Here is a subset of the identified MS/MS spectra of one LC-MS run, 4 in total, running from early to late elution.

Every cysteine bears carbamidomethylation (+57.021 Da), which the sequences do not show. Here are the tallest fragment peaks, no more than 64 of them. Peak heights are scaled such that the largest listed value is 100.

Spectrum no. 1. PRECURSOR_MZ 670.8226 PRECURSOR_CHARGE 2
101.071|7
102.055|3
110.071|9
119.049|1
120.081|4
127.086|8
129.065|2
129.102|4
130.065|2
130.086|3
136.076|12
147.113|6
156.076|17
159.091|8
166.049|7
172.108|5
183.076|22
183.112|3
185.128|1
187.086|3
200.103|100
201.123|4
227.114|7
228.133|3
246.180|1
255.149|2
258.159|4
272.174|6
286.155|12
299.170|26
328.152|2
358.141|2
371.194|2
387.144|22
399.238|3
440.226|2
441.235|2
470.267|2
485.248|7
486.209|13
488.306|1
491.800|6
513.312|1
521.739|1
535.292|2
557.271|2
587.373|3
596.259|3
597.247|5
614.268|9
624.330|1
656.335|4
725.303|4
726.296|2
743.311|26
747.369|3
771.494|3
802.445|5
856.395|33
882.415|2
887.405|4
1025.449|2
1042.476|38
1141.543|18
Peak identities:
y1 +H	156.076
y2 +A	227.114
y3 +C	387.144
y4 +V	486.209
y5 +Q	614.268
y6 +E	743.311
y7 +L	856.395
y8 +W	1042.476
y8++	521.739
y9 +V	1141.543
b2 +AQ	200.103
b3 +V	299.170
b4 +W	485.248
y5-NH3	597.247
y6-H2O	725.303
y8-NH3	1025.449
b2-NH3	183.076
a2	172.108
internal QV	228.133
internal VW-CO	258.159
internal VW	286.155
internal LEQ	371.194
internal VWL	399.238
internal WLEQ	557.271
Imm-Q	101.071
Imm-E	102.055
Imm-H	110.071
Imm-W	159.091
Call: AQVWLEQVCAH
ID confidence: 99%
PTMs: only the fixed ones
Elemental formula: C59H89N17O17S
Theoretical neutral mass: 1339.6343 Da
Explained intensity: 78%
Bond coverage: 9 of 10

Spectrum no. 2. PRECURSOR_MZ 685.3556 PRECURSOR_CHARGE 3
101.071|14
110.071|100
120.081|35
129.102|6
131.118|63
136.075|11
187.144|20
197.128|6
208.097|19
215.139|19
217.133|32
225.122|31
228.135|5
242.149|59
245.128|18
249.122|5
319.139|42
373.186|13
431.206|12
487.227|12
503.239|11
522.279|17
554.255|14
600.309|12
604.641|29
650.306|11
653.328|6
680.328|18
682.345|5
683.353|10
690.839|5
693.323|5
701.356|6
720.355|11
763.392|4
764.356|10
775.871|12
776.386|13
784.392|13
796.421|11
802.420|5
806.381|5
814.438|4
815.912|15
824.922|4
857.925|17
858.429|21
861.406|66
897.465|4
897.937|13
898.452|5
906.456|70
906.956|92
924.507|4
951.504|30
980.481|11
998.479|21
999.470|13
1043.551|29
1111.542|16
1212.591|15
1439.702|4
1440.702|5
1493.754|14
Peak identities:
y2 +HY	319.139
y6	693.323
y7 +A	764.356
y8 +P	861.406
y8++	431.206
y9 +H	998.479
y10 +L	1111.542
y11 +T	1212.591
y13 +NL	1439.702
y13++	720.355
y14++ +Q	784.392
y15++ +F	857.925
y16++ +P	906.456
y16+++	604.641
b2 +IQ	242.149
y14-NH3++	775.871
y16-NH3++	897.937
b2-NH3	225.122
b8-H2O	924.507
b15-H2O++	802.420
internal LT-CO	187.144
internal LT-H2O	197.128
internal LT	215.139
internal PF-CO	217.133
internal NL	228.135
internal PF	245.128
internal QPF	373.186
internal PFQN	487.227
internal PFQNL	600.309
internal PFQNLT	701.356
Imm-Q	101.071
Imm-H	110.071
Imm-F	120.081
Imm-Y	136.075
y15++ isotope	858.429
y16++ isotope	906.956
y13 isotope	1440.702
Call: IQPFQNLTLHPASSSLHY at M+1
ID confidence: 90%
PTMs: none
Elemental formula: C94H141N25O27
Theoretical neutral mass: 2052.0429 Da
Explained intensity: 71%
Bond coverage: 11 of 17

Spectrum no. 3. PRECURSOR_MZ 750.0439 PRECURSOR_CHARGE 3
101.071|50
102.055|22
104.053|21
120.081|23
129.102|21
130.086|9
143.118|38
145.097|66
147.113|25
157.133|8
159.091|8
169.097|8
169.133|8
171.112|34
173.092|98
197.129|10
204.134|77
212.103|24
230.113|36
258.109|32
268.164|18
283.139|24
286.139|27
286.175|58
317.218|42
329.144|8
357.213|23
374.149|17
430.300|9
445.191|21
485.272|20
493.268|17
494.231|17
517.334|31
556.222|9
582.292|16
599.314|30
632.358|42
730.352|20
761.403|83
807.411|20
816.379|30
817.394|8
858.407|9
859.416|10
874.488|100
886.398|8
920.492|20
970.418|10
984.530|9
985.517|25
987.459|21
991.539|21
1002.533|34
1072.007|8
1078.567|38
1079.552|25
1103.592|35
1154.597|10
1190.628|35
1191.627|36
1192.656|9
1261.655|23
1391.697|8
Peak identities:
y1 +K	147.113
y2 +G	204.134
y3 +L	317.218
y4 +L	430.300
y5 +S	517.334
y6 +D	632.358
y7 +E	761.403
y8 +L	874.488
y10 +TQ	1103.592
y11 +S	1190.628
y12 +A	1261.655
b2 +TA	173.092
b3 +L	286.175
b4 +A	357.213
b5 +Q	485.272
b6 +N	599.314
b7 +M	730.352
b8 +Q	858.407
b9 +E	987.459
y1-H2O	129.102
y1-NH3	130.086
y9-H2O	984.530
y9-NH3	985.517
y9-NH3++	493.268
b3-H2O	268.164
b6-NH3	582.292
b9-NH3	970.418
a2	145.097
internal LG-CO	143.118
internal LG	171.112
internal TQ-H2O	212.103
internal TQ	230.113
internal QE	258.109
internal QEA	329.144
internal QNM	374.149
internal LEDS	445.191
Imm-Q	101.071
Imm-E	102.055
Imm-M	104.053
y11 isotope	1191.627
Call: TALAQNMQEASTQLEDSLLGK
ID confidence: 99%
PTMs: none
Elemental formula: C93H158N26O36S
Theoretical neutral mass: 2247.1053 Da
Explained intensity: 77%
Bond coverage: 18 of 20

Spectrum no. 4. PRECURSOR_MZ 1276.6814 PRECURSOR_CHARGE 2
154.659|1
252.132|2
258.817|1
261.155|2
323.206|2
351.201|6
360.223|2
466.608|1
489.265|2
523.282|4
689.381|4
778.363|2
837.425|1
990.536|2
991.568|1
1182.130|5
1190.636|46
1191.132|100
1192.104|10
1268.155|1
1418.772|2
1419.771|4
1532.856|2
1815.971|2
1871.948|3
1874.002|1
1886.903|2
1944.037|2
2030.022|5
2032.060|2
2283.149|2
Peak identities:
y2 +NK	261.155
y3 +V	360.223
y4 +E	489.265
y6 +SL	689.381
y9 +STL	990.536
y13	1418.772
y24++	1190.636
b6	523.282
b3-H2O	252.132
precursor-NH3++	1268.155
internal PPGV	351.201
y24++ isotope	1191.132
Call: TAPPGVSAGPDAISEVLSTLSLEVNK
ID confidence: 90%
PTMs: none
Elemental formula: C111H186N28O40
Theoretical neutral mass: 2551.3381 Da
Explained intensity: 78%
Bond coverage: 8 of 25

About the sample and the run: Sample from Homo sapiens. Experimental condition: fraction: 06. Which fragmentation method? HCD.